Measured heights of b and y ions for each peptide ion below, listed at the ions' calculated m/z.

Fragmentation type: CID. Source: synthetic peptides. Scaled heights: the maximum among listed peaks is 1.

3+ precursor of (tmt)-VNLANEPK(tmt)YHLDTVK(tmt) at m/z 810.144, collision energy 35
> 329.2386|0.06 b1
> 346.2130|0.01 y4²⁺
> 376.2757|0.24 y1
> 402.7551|0.01 y5²⁺
> 443.2816|0.08 b2
> 471.2845|0.03 y6²⁺
> 475.3441|0.04 y2
> 552.8162|0.03 y7²⁺
> 556.3656|0.07 b3
> 576.3918|0.48 y3
> 627.4027|0.11 b4
> 662.9031|0.25 b8²⁺
> 691.4188|0.20 y4
> 731.4451|0.16 y8²⁺
> 741.4457|0.12 b5
> 744.4348|0.23 b9²⁺
> 779.9715|1.00 y9²⁺
> 812.9642|0.07 b10²⁺
> 844.4928|0.06 y10²⁺
> 869.5062|0.15 b11²⁺
> 870.4882|0.42 b6
> 901.5143|0.18 y11²⁺
> 927.0197|0.80 b12²⁺
> 937.0328|0.14 y12²⁺
> 941.5618|0.15 y6
> 967.5410|0.02 b7
> 977.5436|0.04 b13²⁺
> 993.5748|0.04 y13²⁺
> 1027.0778|0.16 b14²⁺
> 1050.5963|0.35 y14²⁺
> 1104.6251|0.07 y7
> 1461.8829|0.08 y8
> 1558.9358|0.03 y9
> 1802.0212|0.01 y11

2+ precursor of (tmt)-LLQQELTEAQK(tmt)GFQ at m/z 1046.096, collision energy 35
> 343.2543|0.10 b1
> 456.3383|0.10 b2
> 569.3087|0.01 y8²⁺
> 584.3969|0.15 b3
> 690.3721|0.04 y10²⁺
> 708.4242|0.16 y4
> 712.4555|0.13 b4
> 754.4013|0.02 y11²⁺
> 818.4306|0.04 y12²⁺
> 836.4828|0.09 y5
> 841.4981|0.28 b5
> 871.0167|0.51 b11²⁺
> 874.9727|0.02 y13²⁺
> 899.5273|0.38 b12²⁺
> 907.5199|0.24 y6
> 954.5822|0.21 b6
> 973.0616|1.00 b13²⁺
> 1036.5625|0.07 y7
> 1055.6299|0.05 b7
> 1137.6101|0.16 y8
> 1184.6724|0.18 b8
> 1250.6942|0.16 y9
> 1255.7096|0.12 b9
> 1379.7368|0.11 y10
> 1383.7681|0.08 b10
> 1507.7954|0.09 y11
> 1635.8540|0.06 y12
> 1748.9380|0.06 y13

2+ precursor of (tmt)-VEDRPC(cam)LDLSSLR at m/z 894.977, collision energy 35
> 329.2386|0.04 b1
> 375.2350|0.02 y3
> 402.2347|0.02 y7²⁺
> 458.2812|0.10 b2
> 462.2671|0.02 y4
> 573.3082|0.43 b3
> 575.3511|1.00 y5
> 607.8055|0.12 b8²⁺
> 608.8270|0.49 y10²⁺
> 664.3475|0.03 b9²⁺
> 666.3405|0.25 y11²⁺
> 690.3781|0.07 y6
> 707.8635|0.03 b10²⁺
> 729.4092|0.10 b4
> 730.8618|0.03 y12²⁺
> 751.3795|0.09 b11²⁺
> 803.4622|0.06 y7
> 807.9216|0.12 b12²⁺
> 826.4620|0.02 b5
> 963.4928|0.02 y8
> 1060.5455|0.30 y9
> 1099.5768|0.03 b7
> 1214.6036|0.99 b8
> 1216.6467|0.21 y10
> 1327.6877|0.02 b9
> 1331.6736|0.05 y11
> 1414.7197|0.03 b10
> 1501.7518|0.03 b11
> 1614.8358|0.09 b12

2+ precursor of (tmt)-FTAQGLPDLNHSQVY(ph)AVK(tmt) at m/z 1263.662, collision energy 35
> 376.2757|0.16 y1
> 377.2386|0.07 b1
> 475.3441|0.08 y2
> 478.2863|0.07 b2
> 546.3813|0.10 y3
> 549.3234|0.12 b3
> 677.3820|0.28 b4
> 734.4034|0.47 b5
> 755.8962|0.01 b12²⁺
> 789.4109|0.13 y4
> 791.8950|0.03 y11²⁺
> 819.9255|0.29 b13²⁺
> 840.4214|0.04 y12²⁺
> 847.4875|1.00 b6
> 869.4597|0.04 b14²⁺
> 888.4793|0.13 y5
> 896.9634|0.03 y13²⁺
> 925.4742|0.04 y14²⁺
> 944.5403|0.04 b7
> 989.5035|0.01 y15²⁺
> 990.9745|0.04 b15²⁺
> 1016.5379|0.06 y6
> 1025.0220|0.04 y16²⁺
> 1026.4930|0.21 b16²⁺
> 1059.5673|0.84 b8
> 1076.0273|0.20 b17²⁺
> 1103.5699|0.30 y7
> 1172.6512|0.22 b9
> 1240.6289|0.20 y8
> 1286.6942|0.15 b10
> 1354.6718|0.14 y9
> 1423.7532|0.20 b11
> 1467.7559|0.48 y10
> 1510.7852|0.09 b12
> 1582.7828|0.23 y11
> 1638.8438|0.08 b13
> 1679.8356|0.61 y12
> 1737.9121|0.12 b14
> 1792.9197|0.04 y13
> 1849.9410|0.12 y14
> 1980.9418|0.05 b15

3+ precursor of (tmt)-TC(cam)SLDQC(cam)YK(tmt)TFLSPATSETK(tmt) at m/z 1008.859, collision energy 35
> 331.2179|0.04 b1
> 376.2757|0.14 y1
> 433.2451|0.03 y6²⁺
> 477.3234|0.15 y2
> 481.7714|0.02 y7²⁺
> 491.2485|0.05 b2
> 525.2875|0.02 y8²⁺
> 578.2806|0.05 b3
> 581.8295|0.01 y9²⁺
> 606.3660|0.07 y3
> 691.3646|0.09 b4
> 693.3980|0.14 y4
> 705.8875|0.05 y11²⁺
> 794.4457|0.32 y5
> 806.3916|0.91 b5
> 807.9047|0.61 b9²⁺
> 858.4285|0.37 b10²⁺
> 865.4828|0.10 y6
> 884.5165|0.12 y12²⁺
> 931.9627|0.75 b11²⁺
> 934.4501|0.11 b6
> 962.5356|1.00 y7
> 966.0482|0.21 y13²⁺
> 988.5047|0.79 b12²⁺
> 1032.0208|0.42 b13²⁺
> 1046.0635|0.07 y14²⁺
> 1049.5676|0.60 y8
> 1080.5471|0.04 b14²⁺
> 1094.4808|0.07 b7
> 1110.0928|0.71 y15²⁺
> 1116.0657|0.07 b15²⁺
> 1162.6517|0.25 y9
> 1166.5895|0.13 b16²⁺
> 1167.6062|0.16 y16²⁺
> 1210.1056|0.03 b17²⁺
> 1224.1483|0.03 y17²⁺
> 1257.5441|0.10 b8
> 1267.6643|0.08 y18²⁺
> 1274.6268|0.19 b18²⁺
> 1309.7201|0.14 y10
> 1325.1506|0.03 b19²⁺
> 1347.6796|0.10 y19²⁺
> 1410.7678|0.18 y11
> 1614.8020|0.03 b9
> 1715.8497|0.02 b10
> 1862.9181|0.03 b11
> 1976.0022|0.02 b12

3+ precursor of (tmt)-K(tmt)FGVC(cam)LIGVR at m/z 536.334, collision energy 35
> 175.1190|0.11 y1
> 294.2177|0.11 b1²⁺
> 331.2088|0.06 y3
> 367.7519|0.08 b2²⁺
> 396.2626|0.25 b3²⁺
> 444.2929|0.08 y4
> 445.7968|0.17 b4²⁺
> 525.8121|0.31 b5²⁺
> 557.3770|0.06 y5
> 582.3542|0.72 b6²⁺
> 638.8962|0.31 b7²⁺
> 667.4070|1.00 b8²⁺
> 716.9412|0.28 b9²⁺
> 717.4076|0.44 y6
> 816.4760|0.06 y7
> 873.4975|0.06 y8
> 1020.5659|0.08 y9

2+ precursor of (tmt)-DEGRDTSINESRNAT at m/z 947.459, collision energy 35
> 345.1971|0.07 b1
> 474.2397|0.04 b2
> 531.2612|0.02 b3
> 548.2787|0.17 y5
> 673.8229|0.02 b10²⁺
> 677.3213|0.02 y6
> 687.3623|0.05 b4
> 710.8424|0.17 y13²⁺
> 775.3637|1.00 y14²⁺
> 791.3642|0.02 y7
> 795.3895|0.06 b12²⁺
> 802.3893|0.24 b5
> 852.4109|0.07 b13²⁺
> 887.9295|0.07 b14²⁺
> 903.4370|0.04 b6
> 904.4483|0.02 y8
> 991.4803|0.04 y9
> 1092.5280|0.27 y10
> 1103.5530|0.01 b8
> 1207.5549|0.07 y11
> 1217.5959|0.03 b9
> 1346.6385|0.13 b10
> 1420.6775|0.03 y13
> 1549.7201|0.03 y14

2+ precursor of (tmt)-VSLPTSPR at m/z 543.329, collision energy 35
> 175.1190|0.12 y1
> 230.6293|0.56 y4²⁺
> 272.1717|0.10 y2
> 279.1557|0.03 y5²⁺
> 329.2386|0.38 b1
> 359.2037|0.05 y3
> 416.2707|0.29 b2
> 460.2514|0.03 y4
> 557.3042|0.45 y5
> 626.4075|0.04 b4
> 670.3882|0.18 y6
> 727.4551|0.31 b5
> 757.4203|1.00 y7
> 814.4872|0.58 b6
> 911.5400|0.11 b7

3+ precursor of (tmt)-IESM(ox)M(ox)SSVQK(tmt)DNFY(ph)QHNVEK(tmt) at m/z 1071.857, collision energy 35
> 343.2543|0.01 b1
> 359.7185|0.02 y4²⁺
> 376.2757|0.12 y1
> 472.2969|0.04 b2
> 492.2772|0.01 y6²⁺
> 505.3183|0.05 y2
> 559.3289|0.02 b3
> 604.3867|0.04 y3
> 613.7921|0.02 y7²⁺
> 706.3643|0.01 b4
> 718.4297|0.09 y4
> 744.3477|0.07 y9²⁺
> 801.8612|0.01 y10²⁺
> 806.4280|0.03 b10²⁺
> 853.3997|0.02 b5
> 855.4886|0.10 y5
> 863.9414|0.26 b11²⁺
> 920.9629|0.05 b12²⁺
> 940.4317|0.03 b6
> 980.4901|0.07 y11²⁺
> 983.5472|0.07 y6
> 994.4971|0.08 b13²⁺
> 1027.4637|0.09 b7
> 1044.5194|1.00 y12²⁺
> 1094.0536|0.02 y13²⁺
> 1116.0120|0.04 b14²⁺
> 1126.5321|0.02 b8
> 1137.5697|0.03 y14²⁺
> 1180.0413|0.03 b15²⁺
> 1181.0857|0.03 y15²⁺
> 1226.5768|0.03 y7
> 1248.5707|0.03 b16²⁺
> 1254.5907|0.03 b9
> 1305.5922|0.02 b17²⁺
> 1355.1263|0.04 b18²⁺
> 1371.6371|0.03 y18²⁺
> 1373.6453|0.03 y8
> 1419.6476|0.06 b19²⁺
> 1436.1583|0.01 y19²⁺
> 1487.6881|0.16 y9
> 1602.7151|0.02 y10
> 1726.8756|0.02 b11

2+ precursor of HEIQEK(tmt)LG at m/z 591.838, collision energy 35
> 267.1088|0.28 b2
> 338.2156|0.02 y4²⁺
> 380.1928|0.19 b3
> 402.2448|0.02 y5²⁺
> 458.7869|0.04 y6²⁺
> 497.7796|0.55 b6²⁺
> 508.2514|0.17 b4
> 523.3082|0.12 y7²⁺
> 546.3813|0.36 y3
> 554.3217|0.97 b7²⁺
> 637.2940|0.16 b5
> 675.4238|0.28 y4
> 803.4824|0.47 y5
> 916.5665|1.00 y6
> 994.5519|0.01 b6
> 1045.6091|0.26 y7